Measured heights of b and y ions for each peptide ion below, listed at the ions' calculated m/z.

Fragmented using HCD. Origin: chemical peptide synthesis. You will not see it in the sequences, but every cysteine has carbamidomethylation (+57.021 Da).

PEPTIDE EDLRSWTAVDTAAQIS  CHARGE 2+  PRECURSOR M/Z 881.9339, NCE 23
106.050;40 (y1)
219.134;140 (y2)
347.193;140 (y3)
418.230;120 (y4)
489.267;70 (y5)
514.262;50 (b4)
637.804;230 (b11^2)
673.323;330 (b12^2)
705.341;90 (y7)
708.841;599 (b13^2)
772.871;999 (b14^2)
787.373;120 (b6)
829.413;739 (b15^2)
888.421;150 (b7)
959.458;180 (b8)
1058.526;539 (b9)
1173.553;180 (b10)
1274.601;130 (b11)
1345.638;240 (b12)
1416.675;260 (b13)
1544.734;120 (b14)

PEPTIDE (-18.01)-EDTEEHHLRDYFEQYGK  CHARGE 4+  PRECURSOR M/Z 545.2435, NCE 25
147.113;200 (y1)
184.102;60 (y3^2)
204.134;380 (y2)
227.066;300 (b2)
248.132;100 (y4^2)
312.653;20 (y5^2)
328.114;250 (b3)
367.198;819 (y3)
386.187;30 (y6^2)
415.515;90 (b10^3)
430.662;60 (b7^2)
457.157;50 (b4)
469.869;140 (b11^3)
485.905;100 (y11^3)
487.204;20 (b8^2)
495.256;679 (y4)
518.892;190 (b12^3)
531.592;460 (y12^3)
561.906;979 (b13^3)
574.606;989 (y13^3)
603.283;50 (y9^2)
604.592;320 (b14^3)
617.620;999 (y14^3)
622.768;130 (b10^2)
624.299;400 (y5)
651.303;849 (y15^3)
659.825;100 (y10^2)
677.954;30 (b16^3)
689.645;170 (y16^3)
704.300;410 (b11^2)
728.354;80 (y11^2)
771.367;20 (y6)
777.834;360 (b12^2)
796.884;30 (y12^2)
842.355;350 (b13^2)
861.405;50 (y13^2)
906.385;220 (b14^2)

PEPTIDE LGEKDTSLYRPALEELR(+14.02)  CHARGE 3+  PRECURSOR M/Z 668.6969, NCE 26
171.113;110 (b2)
189.135;80 (y1)
300.155;100 (b3)
302.219;500 (y2)
428.250;50 (b4)
431.261;30 (y3)
499.293;30 (y8^2)
543.277;120 (b5)
580.825;100 (y9^2)
582.306;180 (b10^2)
637.367;110 (y10^2)
680.883;170 (y11^2)
731.407;430 (y12^2)
787.415;100 (b14^2)
788.920;999 (y13^2)
841.478;170 (y7)
844.441;30 (b8)
851.936;509 (b15^2)
852.968;509 (y14^2)
908.478;140 (b16^2)
917.489;170 (y15^2)
946.000;280 (y16^2)

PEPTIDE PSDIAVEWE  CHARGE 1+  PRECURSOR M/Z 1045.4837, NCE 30
148.060;30 (y1)
185.092;60 (b2)
300.119;879 (b3)
334.140;120 (y2)
413.203;470 (b4)
484.240;999 (b5)
583.309;370 (b6)
712.351;220 (b7)
898.430;50 (b8)

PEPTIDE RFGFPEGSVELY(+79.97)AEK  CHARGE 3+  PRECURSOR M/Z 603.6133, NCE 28
147.113;200 (y1)
303.163;130 (b5^2)
347.193;170 (y3)
367.685;50 (b6^2)
396.195;60 (b7^2)
439.711;60 (b8^2)
508.267;999 (b4)
590.222;500 (y4)
703.306;699 (y5)
734.362;380 (b6)
791.383;340 (b7)
832.349;609 (y6)
878.416;659 (b8)
931.417;290 (y7)
977.484;80 (b9)
1075.471;190 (y9)
1106.526;130 (b10)

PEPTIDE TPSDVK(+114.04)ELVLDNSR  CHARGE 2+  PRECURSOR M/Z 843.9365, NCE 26
175.119;120 (y1)
199.108;180 (b2)
262.151;90 (y2)
286.140;50 (b3)
376.194;400 (y3)
401.167;350 (b4)
491.221;549 (y4)
500.235;480 (b5)
594.323;200 (y9^2)
604.305;939 (y5)
643.857;130 (y10^2)
701.370;80 (y11^2)
703.373;609 (y6)
742.373;420 (b6)
744.886;689 (y12^2)
793.413;889 (y13^2)
816.457;609 (y7)
871.416;280 (b7)
945.500;899 (y8)
984.500;340 (b8)
1083.568;599 (b9)
1187.638;999 (y9)
1196.652;260 (b10)
1286.706;280 (y10)
1311.679;110 (b11)
1401.733;130 (y11)
1488.765;250 (y12)

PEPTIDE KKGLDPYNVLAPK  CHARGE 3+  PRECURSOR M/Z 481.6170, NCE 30
129.102;589 (b2^2)
147.113;80 (y1)
214.155;20 (b4^2)
214.647;10 (y4^2)
244.166;999 (y2)
257.197;40 (b2)
264.181;30 (y5^2)
271.668;150 (b5^2)
315.203;410 (y3)
320.195;170 (b6^2)
321.203;20 (y6^2)
401.727;200 (b7^2)
402.734;20 (y7^2)
427.303;80 (b4)
428.287;529 (y4)
451.261;360 (y8^2)
458.748;210 (b8^2)
508.282;130 (b9^2)
508.774;80 (y9^2)
527.355;320 (y5)
542.330;500 (b5)
565.316;20 (y10^2)
600.343;20 (b11^2)
639.382;130 (b6)
641.398;789 (y6)
802.446;100 (b7)
804.461;130 (y7)
901.514;110 (y8)
916.489;120 (b8)
1015.557;30 (b9)
1016.541;20 (y9)

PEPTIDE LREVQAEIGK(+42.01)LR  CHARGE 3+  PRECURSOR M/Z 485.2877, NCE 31
175.119;70 (y1)
258.169;50 (y4^2)
288.203;90 (y2)
313.685;80 (b5^2)
314.711;60 (y5^2)
349.203;40 (b6^2)
399.235;60 (b3)
413.725;20 (b7^2)
458.309;70 (y3)
498.303;200 (b4)
515.330;999 (y4)
626.362;250 (b5)
628.414;539 (y5)
697.399;250 (b6)
757.457;160 (y6)
826.442;460 (b7)
828.494;140 (y7)

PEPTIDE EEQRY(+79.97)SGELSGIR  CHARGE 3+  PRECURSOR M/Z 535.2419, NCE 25
175.119;60 (y1)
216.632;40 (y4^2)
259.092;30 (b2)
273.174;90 (y5^2)
288.203;20 (y2)
345.224;260 (y3)
432.257;999 (y4)
437.161;30 (b6^2)
465.671;20 (b7^2)
530.193;100 (b8^2)
545.341;569 (y5)
586.735;30 (b9^2)
609.287;120 (y10^2)
674.383;110 (y6)
731.405;220 (y7)
737.838;30 (y12^2)
818.437;30 (y8)
930.335;30 (b7)
1059.378;120 (b8)

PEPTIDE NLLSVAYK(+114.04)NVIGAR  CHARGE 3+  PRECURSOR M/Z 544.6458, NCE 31
175.119;250 (y1)
228.134;789 (b2)
246.156;80 (y2)
303.178;799 (y3)
341.218;310 (b3)
416.262;999 (y4)
436.259;170 (y7^2)
515.330;220 (y5)
517.791;500 (y8^2)
553.309;579 (y9^2)
602.844;270 (y10^2)
629.373;839 (y6)
646.359;320 (y11^2)
693.891;100 (b12^2)
702.902;450 (y12^2)
759.444;180 (y13^2)
871.511;330 (y7)
1003.557;100 (b8)
1034.574;470 (y8)
1105.611;450 (y9)
1117.600;80 (b9)

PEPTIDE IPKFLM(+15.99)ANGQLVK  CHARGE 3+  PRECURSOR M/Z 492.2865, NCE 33
147.113;500 (y1)
211.144;40 (b2)
244.166;20 (y4^2)
246.181;240 (y2)
339.239;20 (b3)
359.265;120 (y3)
365.216;20 (y7^2)
438.734;30 (y8^2)
466.257;20 (b8^2)
486.307;90 (b4)
487.324;50 (y4)
494.768;20 (b9^2)
495.276;30 (y9^2)
544.345;230 (y5)
558.797;80 (b10^2)
568.810;30 (y10^2)
599.392;20 (b5)
632.858;250 (y11^2)
658.388;190 (y6)
681.384;999 (y12^2)
729.425;240 (y7)
746.427;20 (b6)
876.461;100 (y8)
989.545;100 (y9)
1116.587;80 (b10)
1136.613;190 (y10)

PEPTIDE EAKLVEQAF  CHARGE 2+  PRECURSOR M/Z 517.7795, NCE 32
166.086;999 (y1)
237.123;270 (y2)
329.182;40 (b3)
365.182;20 (y3)
442.266;80 (b4)
541.334;120 (b5)
670.377;120 (b6)
798.436;80 (b7)
869.473;70 (b8)

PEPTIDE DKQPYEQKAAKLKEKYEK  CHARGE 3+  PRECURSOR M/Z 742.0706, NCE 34
147.113;180 (y1)
244.129;529 (b2)
276.155;90 (y2)
372.188;549 (b3)
439.219;250 (y3)
567.314;120 (y4)
696.356;140 (y5)
732.433;70 (y12^2)
796.954;90 (y13^2)
824.451;140 (y6)
878.486;100 (y14^2)
927.012;999 (y15^2)
937.535;130 (y7)
1065.630;70 (y8)
1136.667;130 (y9)
1207.704;160 (y10)
1335.799;60 (y11)

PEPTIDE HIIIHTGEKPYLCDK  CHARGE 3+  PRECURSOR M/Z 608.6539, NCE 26
147.113;100 (y1)
251.150;490 (b2)
262.140;50 (y2)
307.692;50 (b5^2)
358.216;90 (b6^2)
364.234;80 (b3)
386.727;30 (b7^2)
398.189;40 (y6^2)
422.170;60 (y3)
451.248;100 (b8^2)
462.236;60 (y7^2)
477.318;70 (b4)
515.296;300 (b9^2)
535.254;40 (y4)
555.268;40 (y9^2)
605.792;210 (y10^2)
614.377;70 (b5)
645.354;20 (b11^2)
674.322;130 (y11^2)
698.318;20 (y5)
701.896;30 (b12^2)
715.425;30 (b6)
730.864;110 (y12^2)
781.911;40 (b13^2)
787.406;999 (y13^2)
795.371;360 (y6)
839.424;100 (b14^2)
843.948;360 (y14^2)
901.489;40 (b8)
923.466;30 (y7)
1029.584;10 (b9)
1052.508;20 (y8)
1109.530;70 (y9)
1210.577;60 (y10)